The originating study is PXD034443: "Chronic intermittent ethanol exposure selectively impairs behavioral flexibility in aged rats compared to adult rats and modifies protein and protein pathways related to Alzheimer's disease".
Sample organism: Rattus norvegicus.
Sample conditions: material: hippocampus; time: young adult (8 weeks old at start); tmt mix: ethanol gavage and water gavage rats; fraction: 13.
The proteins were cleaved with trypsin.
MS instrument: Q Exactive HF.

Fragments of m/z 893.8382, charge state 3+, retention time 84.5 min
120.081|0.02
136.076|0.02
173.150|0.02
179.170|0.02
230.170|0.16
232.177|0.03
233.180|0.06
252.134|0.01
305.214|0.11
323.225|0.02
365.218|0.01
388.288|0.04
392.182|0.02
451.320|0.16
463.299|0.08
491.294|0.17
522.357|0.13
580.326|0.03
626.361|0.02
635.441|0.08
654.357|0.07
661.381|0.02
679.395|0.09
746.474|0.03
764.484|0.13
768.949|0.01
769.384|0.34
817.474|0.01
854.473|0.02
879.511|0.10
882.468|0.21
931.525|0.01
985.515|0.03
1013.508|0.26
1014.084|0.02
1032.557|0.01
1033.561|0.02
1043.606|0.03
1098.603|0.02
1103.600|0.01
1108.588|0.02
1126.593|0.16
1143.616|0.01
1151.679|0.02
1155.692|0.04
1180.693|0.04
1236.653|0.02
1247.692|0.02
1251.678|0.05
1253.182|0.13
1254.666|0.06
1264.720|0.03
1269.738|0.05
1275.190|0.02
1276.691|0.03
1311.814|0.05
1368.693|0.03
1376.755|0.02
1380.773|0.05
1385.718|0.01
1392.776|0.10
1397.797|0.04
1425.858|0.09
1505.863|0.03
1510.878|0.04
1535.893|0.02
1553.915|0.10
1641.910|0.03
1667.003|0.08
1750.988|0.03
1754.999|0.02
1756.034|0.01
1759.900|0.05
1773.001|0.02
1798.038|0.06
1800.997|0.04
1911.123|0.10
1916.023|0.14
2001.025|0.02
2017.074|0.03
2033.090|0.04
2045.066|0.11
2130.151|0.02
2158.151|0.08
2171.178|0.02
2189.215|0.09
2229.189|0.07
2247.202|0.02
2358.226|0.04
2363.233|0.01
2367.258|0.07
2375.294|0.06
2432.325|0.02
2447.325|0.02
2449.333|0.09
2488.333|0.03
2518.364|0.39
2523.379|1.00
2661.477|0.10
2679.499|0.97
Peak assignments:
ion	m/z
y1+	451.320
y2+	522.357
y3+	635.441
y4+	764.484
y5+	879.511
y6+	1311.814
y7+	1425.858
y8+	1553.915
y9+	1667.003
y10+	1798.038
y11+	1911.123
y13+	2189.215
b1+	491.294
b2+	654.357
b3+	769.384
b4+	882.468
b5+	1013.508
b6+	1126.593
b8+	1368.693
b9+	1800.997
b10+	1916.023
b11+	2045.066
b12+	2158.151
b13+	2229.189
y4-H2O+	746.474
y8-H2O+	1535.893
y8-NH3++	768.949
b6-H2O+	1108.588
a1+	463.299
a2+	626.361
a4+	854.473
a5+	985.515
a6+	1098.603
a9+	1773.001
a11+	2017.074
a12+	2130.151
prec+	2679.499
internal YDL	392.182
Y immonium	136.076
tag ion	305.214
Top hit: [TMTpro]-WYDLMIQNK[TMTpro]DELAK[TMTpro]
Estimated confidence: 99%
Formula: C104[13C]21H198N22[15N]6O33S
Explained intensity: 55%
Bond coverage: 13 of 13
Protein match: Succinate-semialdehyde dehydrogenase, mitochondrial (Aldh5a1, P51650)
Species: Rattus norvegicus
Measured neutral mass: 2678.493 Da
Residues whose order the peaks leave open: none